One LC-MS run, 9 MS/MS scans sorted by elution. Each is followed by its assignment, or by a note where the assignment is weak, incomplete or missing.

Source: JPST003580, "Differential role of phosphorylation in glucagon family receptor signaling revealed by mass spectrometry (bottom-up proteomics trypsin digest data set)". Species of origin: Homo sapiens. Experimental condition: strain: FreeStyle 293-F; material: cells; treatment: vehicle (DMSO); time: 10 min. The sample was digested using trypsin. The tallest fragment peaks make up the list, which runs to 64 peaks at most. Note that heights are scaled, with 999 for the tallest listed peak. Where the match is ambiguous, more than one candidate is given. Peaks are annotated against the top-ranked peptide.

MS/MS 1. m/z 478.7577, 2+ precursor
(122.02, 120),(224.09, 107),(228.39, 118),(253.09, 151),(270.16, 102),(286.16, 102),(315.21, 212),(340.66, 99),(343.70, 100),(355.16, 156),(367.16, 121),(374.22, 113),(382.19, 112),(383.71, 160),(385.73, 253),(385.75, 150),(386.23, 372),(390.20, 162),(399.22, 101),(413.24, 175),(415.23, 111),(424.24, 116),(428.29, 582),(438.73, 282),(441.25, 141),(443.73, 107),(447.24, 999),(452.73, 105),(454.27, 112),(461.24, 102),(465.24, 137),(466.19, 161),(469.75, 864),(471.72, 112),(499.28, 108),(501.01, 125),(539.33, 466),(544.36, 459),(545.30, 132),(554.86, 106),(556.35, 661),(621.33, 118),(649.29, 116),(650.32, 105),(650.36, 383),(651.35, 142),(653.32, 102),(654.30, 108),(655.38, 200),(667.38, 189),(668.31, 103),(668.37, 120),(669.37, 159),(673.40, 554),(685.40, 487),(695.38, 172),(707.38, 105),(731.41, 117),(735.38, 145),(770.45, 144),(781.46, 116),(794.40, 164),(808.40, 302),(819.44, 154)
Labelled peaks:
544.36 → y4
673.40 → y5 +E
770.45 → y6 +P
385.73 → y6++
654.30 → b5
655.38 → y5-H2O
469.75 → p-H2O++
Sequence: (+57.02)-EPEQLRK
Chance of being right: 85%
Alternative assignments: E(+57.02)PEQLRK, 5%
Same sequence; the site is what is uncertain.
PTMs: carbamidomethylation on the N-terminus
Theoretical neutral mass: 955.5087 Da
Intensity explained: 19%
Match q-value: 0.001
Neutral mass: 955.501 Da
Residues whose order the peaks leave open: Q4-L5, R6-K7

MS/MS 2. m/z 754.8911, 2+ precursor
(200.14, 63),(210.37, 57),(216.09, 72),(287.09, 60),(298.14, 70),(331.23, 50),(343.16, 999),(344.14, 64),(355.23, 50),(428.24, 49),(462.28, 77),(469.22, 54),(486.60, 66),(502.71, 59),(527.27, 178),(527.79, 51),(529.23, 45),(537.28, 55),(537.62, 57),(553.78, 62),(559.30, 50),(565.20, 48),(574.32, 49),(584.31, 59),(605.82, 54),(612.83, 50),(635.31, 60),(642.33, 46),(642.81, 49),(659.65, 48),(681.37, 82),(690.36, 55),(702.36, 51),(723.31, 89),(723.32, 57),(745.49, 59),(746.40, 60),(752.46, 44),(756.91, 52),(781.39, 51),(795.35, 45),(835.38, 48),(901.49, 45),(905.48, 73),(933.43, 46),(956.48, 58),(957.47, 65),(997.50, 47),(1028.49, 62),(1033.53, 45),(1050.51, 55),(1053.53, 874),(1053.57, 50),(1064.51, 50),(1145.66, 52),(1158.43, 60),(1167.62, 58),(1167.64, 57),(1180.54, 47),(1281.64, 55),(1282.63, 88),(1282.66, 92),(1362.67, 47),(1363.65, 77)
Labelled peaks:
331.23 → y3 +ALK
956.48 → y8
1053.53 → y9 +P
527.27 → y9++
1281.64 → y11 +DI
343.16 → b3 +(+57.02)-AVD
690.36 → b6 +IPH
1362.67 → b12
200.14 → a2
723.31 → internal PHMDIE
Sequence: (+57.02)-AVDIPHMDIEALK
Chance of being right: 70%
Neutral mass: 1507.768 Da

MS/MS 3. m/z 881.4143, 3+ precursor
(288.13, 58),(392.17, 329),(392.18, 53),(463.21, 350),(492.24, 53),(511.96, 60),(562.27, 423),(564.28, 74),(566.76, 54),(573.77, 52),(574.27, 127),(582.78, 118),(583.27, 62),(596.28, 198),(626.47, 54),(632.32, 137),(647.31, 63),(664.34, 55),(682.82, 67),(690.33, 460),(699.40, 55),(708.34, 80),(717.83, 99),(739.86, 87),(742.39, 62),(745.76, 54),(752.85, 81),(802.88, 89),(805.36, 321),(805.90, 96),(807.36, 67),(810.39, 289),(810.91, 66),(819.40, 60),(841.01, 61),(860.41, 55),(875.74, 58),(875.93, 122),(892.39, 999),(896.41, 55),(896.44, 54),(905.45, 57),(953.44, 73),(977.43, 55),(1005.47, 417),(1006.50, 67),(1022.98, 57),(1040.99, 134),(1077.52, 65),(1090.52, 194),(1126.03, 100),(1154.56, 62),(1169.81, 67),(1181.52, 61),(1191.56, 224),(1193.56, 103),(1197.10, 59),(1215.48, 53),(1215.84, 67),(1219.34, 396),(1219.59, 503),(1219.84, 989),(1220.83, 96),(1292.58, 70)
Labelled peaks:
392.17 → y3 +GC(+57.02)R
463.21 → y4 +A
562.27 → y5 +V
690.33 → y7 +GA
805.36 → y8 +D
892.39 → y9 +S
1005.47 → y10 +L
1191.56 → y11 +W
596.28 → y11++
1292.58 → y12 +T
739.86 → y14++ +VS
564.28 → b4
1077.52 → b9
582.78 → b10++ +S
632.32 → b11++ +V
819.40 → b14++ +STW
875.93 → b15++ +L
1040.99 → b19++
1090.52 → b20++ +V
1126.03 → b21++ +A
1154.56 → b22++ +G
573.77 → b10-H2O++
574.27 → b10-NH3++
717.83 → b13-NH3++
810.39 → b14-H2O++
875.74 → p-NH3+++
288.13 → internal TW
Sequence: (+57.02)-YSQKIGDDLSVSTWLSDGAVAGC(+57.02)R
Chance of being right: 45%
Neutral mass: 2641.221 Da

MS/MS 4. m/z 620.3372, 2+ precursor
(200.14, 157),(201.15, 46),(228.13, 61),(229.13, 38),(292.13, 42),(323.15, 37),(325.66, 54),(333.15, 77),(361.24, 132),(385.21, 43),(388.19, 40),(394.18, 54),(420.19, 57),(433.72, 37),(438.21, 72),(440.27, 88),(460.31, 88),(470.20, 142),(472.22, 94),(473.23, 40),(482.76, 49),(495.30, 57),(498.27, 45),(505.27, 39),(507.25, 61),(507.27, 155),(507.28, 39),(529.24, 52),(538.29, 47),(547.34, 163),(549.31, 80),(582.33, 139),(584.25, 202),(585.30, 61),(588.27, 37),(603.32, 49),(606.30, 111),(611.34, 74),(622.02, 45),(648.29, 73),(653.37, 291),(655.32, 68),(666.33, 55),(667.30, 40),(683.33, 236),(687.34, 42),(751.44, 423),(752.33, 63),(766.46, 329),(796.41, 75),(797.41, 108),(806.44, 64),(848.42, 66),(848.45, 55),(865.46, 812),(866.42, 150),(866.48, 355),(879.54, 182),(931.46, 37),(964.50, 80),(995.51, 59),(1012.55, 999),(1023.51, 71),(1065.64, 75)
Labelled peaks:
361.24 → y3 +TLK
460.31 → y4 +V
547.34 → y5 +S
751.44 → y7 +GF
865.46 → y8 +N
1012.55 → y9 +F
228.13 → b2 +(+57.02)-GI
848.45 → y8-NH3
995.51 → y9-NH3
498.27 → y9-NH3++
472.22 → b4-NH3
529.24 → b5-NH3
200.14 → a2
611.34 → p-H2O++
292.13 → internal GFS
Sequence: (+57.02)-GIFNGFSVTLK
Chance of being right: 50%
Neutral mass: 1238.660 Da

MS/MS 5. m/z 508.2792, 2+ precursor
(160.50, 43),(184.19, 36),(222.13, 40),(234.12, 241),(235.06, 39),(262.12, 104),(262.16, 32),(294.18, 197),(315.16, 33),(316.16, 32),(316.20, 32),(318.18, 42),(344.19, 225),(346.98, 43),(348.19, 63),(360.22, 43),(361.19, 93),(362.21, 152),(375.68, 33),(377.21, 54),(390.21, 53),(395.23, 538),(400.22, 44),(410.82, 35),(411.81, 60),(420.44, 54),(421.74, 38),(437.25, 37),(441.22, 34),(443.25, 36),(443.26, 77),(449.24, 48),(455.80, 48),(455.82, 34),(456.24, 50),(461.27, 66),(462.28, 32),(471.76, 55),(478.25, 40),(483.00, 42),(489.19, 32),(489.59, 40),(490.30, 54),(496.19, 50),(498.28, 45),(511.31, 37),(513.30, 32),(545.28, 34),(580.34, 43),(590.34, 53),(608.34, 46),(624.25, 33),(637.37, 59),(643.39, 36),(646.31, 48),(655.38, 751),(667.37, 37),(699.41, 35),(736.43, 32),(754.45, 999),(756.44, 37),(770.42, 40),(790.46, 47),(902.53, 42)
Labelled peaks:
294.18 → y2 +FK
395.23 → y3 +T
655.38 → y5 +FI
754.45 → y6 +V
262.12 → b2 +(+57.02)-GF
361.19 → b3 +V
377.21 → y3-H2O
490.30 → y4-H2O
637.37 → y5-H2O
736.43 → y6-H2O
234.12 → a2
344.19 → internal FIT-H2O
362.21 → internal FIT
461.27 → internal VFIT
Sequence: (+57.02)-GFVFITFK
Chance of being right: 50%
Neutral mass: 1014.544 Da

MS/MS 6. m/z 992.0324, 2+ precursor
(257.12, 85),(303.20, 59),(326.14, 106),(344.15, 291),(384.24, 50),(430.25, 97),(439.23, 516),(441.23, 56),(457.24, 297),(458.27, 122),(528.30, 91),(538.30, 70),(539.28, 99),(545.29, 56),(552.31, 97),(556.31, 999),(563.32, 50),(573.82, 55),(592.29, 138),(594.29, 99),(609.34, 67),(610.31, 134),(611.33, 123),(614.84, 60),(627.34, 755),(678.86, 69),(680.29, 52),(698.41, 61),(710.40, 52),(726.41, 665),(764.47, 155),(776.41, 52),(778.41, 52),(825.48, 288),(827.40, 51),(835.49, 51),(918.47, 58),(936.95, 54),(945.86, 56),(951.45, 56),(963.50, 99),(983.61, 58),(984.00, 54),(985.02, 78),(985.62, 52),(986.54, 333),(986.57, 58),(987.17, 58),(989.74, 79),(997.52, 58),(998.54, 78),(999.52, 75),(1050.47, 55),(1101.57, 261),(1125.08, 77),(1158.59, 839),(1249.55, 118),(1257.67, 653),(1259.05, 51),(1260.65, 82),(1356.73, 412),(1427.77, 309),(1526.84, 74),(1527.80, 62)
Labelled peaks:
592.29 → y5
776.41 → y7 +AL
986.54 → y9 +PI
1101.57 → y10 +D
1158.59 → y11 +G
1257.67 → y12 +V
1356.73 → y13 +V
678.86 → y13++
1427.77 → y14 +A
1526.84 → y15 +V
257.12 → b2 +(+57.02)-AQ
344.15 → b3 +S
457.24 → b4 +L
556.31 → b5 +V
627.34 → b6 +A
726.41 → b7 +V
825.48 → b8 +V
997.52 → b10 +GD
326.14 → b3-H2O
439.23 → b4-H2O
538.30 → b5-H2O
539.28 → b5-NH3
609.34 → b6-H2O
610.31 → b6-NH3
698.41 → a7
Sequence: (+57.02)-AQSLVAVVGDPIALC(+57.02)SIGR
Chance of being right: 60%
Neutral mass: 1982.050 Da

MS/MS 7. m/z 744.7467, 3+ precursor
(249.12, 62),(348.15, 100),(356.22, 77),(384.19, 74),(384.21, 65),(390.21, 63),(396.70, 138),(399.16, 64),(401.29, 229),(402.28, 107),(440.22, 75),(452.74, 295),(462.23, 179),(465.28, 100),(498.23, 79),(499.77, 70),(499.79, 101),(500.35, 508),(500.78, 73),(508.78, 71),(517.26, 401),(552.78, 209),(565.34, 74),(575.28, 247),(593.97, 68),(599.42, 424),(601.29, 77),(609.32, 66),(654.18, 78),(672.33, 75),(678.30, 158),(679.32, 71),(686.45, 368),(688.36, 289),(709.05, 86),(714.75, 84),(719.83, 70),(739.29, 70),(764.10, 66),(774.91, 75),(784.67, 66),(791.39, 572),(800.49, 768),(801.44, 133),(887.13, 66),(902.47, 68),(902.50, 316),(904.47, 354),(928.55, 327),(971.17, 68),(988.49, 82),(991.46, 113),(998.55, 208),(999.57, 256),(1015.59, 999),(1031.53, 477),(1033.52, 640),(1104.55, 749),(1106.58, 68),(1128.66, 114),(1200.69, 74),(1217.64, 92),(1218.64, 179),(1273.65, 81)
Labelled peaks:
401.29 → y3 +IIR
500.35 → y4 +V
599.42 → y5 +V
686.45 → y6 +S
800.49 → y7 +N
928.55 → y8 +Q
1015.59 → y9 +S
1128.66 → y10 +I
462.23 → b3 +(+57.02)-KFE
678.30 → b5 +SE
791.39 → b6 +I
904.47 → b7 +L
452.74 → b7++
1033.52 → b8 +E
517.26 → b8++
1104.55 → b9 +A
552.78 → b9++
1217.64 → b10 +I
609.32 → b10++
998.55 → y9-NH3
499.79 → y9-NH3++
356.22 → internal EIL
Sequence: (+57.02)-KFESEILEAISQNSVVIIR
Chance of being right: 20%
Alternative assignments: KFE(+57.02)SEILEAISQNSVVIIR, 20%; K(+57.02)FESEILEAISQNSVVIIR, 10%
Same sequence; the site is what is uncertain.
Neutral mass: 2231.218 Da

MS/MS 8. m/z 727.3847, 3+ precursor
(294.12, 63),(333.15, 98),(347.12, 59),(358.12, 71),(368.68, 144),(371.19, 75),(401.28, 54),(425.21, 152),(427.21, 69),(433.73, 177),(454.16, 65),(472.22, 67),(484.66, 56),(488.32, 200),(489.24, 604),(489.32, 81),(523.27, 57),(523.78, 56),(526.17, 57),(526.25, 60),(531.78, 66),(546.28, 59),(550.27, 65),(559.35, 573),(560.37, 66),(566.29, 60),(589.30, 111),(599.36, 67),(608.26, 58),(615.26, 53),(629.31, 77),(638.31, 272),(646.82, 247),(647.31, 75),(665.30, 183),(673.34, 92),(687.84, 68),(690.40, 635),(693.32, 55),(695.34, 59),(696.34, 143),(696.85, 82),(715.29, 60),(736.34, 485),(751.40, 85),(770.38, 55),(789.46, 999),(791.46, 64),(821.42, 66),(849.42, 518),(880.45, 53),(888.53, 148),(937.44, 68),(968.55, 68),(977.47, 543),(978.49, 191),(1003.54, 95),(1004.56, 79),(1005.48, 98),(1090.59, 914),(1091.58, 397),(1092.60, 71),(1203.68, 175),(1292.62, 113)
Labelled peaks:
401.28 → y3 +LLR
488.32 → y4 +S
559.35 → y5 +A
690.40 → y6 +M
789.46 → y7 +V
888.53 → y8 +V
1003.54 → y9 +D
1090.59 → y10 +S
1203.68 → y11 +I
550.27 → b4
665.30 → b5 +D
333.15 → b5++
736.34 → b6 +A
368.68 → b6++
849.42 → b7 +L
425.21 → b7++
977.47 → b8 +Q
489.24 → b8++
589.30 → b10++ +IS
1292.62 → b11 +D
646.82 → b11++
696.34 → b12++ +V
638.31 → b11-NH3++
687.84 → b12-NH3++
821.42 → a7
Sequence: (+57.02)-VQHQDALQISDVVMASLLR
Chance of being right: 40%
Alternative assignments: VQH(+57.02)QDALQISDVVMASLLR, 25%
Same sequence; the site is what is uncertain.
Neutral mass: 2179.132 Da

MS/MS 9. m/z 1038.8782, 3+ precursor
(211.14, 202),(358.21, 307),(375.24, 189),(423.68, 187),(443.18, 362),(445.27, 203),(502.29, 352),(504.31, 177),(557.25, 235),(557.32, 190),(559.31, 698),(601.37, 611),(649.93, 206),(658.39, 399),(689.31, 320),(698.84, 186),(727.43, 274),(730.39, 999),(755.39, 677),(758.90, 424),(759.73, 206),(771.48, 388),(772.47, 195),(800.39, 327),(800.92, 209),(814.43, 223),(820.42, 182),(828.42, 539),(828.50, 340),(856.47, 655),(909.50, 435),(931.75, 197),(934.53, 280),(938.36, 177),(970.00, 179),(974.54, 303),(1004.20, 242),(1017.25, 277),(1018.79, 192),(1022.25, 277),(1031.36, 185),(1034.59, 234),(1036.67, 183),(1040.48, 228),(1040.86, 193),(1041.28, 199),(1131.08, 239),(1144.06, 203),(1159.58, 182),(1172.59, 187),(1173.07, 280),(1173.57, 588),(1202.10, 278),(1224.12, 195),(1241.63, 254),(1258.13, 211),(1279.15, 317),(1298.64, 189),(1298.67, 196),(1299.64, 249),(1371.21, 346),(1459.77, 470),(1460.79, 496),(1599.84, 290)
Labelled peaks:
445.27 → y4
502.29 → y5 +G
601.37 → y6 +V
934.53 → y9 +YGI
1459.77 → y14
730.39 → y14++
727.43 → b6
856.47 → b7 +E
1298.64 → b11
828.42 → b14++ +PLF
1172.59 → b20++
1371.21 → b25++
1298.67 → b23-NH3++
358.21 → internal PLF
443.18 → internal EPSE
689.31 → internal PADELY
1299.64 → b11 isotope
1460.79 → y14 isotope
Sequence: (+57.02)-KLDVTIEPSEEPLFPADELYGIVGANLK
Chance of being right: 25%
Alternative assignments: KLD(+57.02)VTIEPSEEPLFPADELYGIVGANLK, 5%
Same sequence; the site is what is uncertain.
Neutral mass: 3113.613 Da